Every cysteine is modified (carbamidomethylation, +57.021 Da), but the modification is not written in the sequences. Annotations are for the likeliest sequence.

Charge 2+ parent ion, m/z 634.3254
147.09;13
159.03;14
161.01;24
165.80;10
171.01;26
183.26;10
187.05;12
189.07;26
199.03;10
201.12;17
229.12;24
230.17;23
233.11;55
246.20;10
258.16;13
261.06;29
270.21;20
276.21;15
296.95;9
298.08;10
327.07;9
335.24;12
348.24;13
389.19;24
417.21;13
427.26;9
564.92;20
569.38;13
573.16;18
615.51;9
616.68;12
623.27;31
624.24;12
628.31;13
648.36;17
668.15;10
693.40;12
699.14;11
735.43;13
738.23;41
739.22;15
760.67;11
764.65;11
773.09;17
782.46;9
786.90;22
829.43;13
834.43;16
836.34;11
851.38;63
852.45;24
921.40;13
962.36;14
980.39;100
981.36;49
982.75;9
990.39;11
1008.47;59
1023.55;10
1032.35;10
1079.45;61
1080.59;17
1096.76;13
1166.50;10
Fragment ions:
- y1 +K, 147.09
- y2 +E, 276.21
- y3 +I, 389.19
- y5 +SF, 623.27
- y6 +D, 738.23
- y7 +L, 851.38
- y8 +E, 980.39
- y9 +V, 1079.45
- y10 +S, 1166.50
- b2 +TS, 189.07
- b4 +VE, 417.21
- b2-H2O, 171.01
- a2, 161.01
- y5 13C, 624.24
- y6 13C, 739.22
- y7 13C, 852.45
- y8 13C, 981.36
- y9 13C, 1080.59
Proposed sequence: TSVELDSFIEK (99%)
Modified residues: none
Theoretical neutral mass: 1266.6343 Da
Mass error: +1.5 ppm
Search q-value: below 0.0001
From protein: N5-carboxyaminoimidazole ribonucleotide mutase (purE, D6GSE1)
Residues: 40-50
Species: Filifactor alocis
Neutral mass: 1266.636 Da

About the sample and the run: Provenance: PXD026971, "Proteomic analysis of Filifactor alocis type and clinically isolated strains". Taxonomy: Filifactor alocis. Conditions of this sample: material: cells; medium: fastidious anaerobe agar; time: 3 days; extract: tryptic digest (PreOmics iST). Digestion was done with trypsin. Instrument: Orbitrap Fusion, HCD. Fragments were measured at unit resolution, so match them within 0.5 m/z.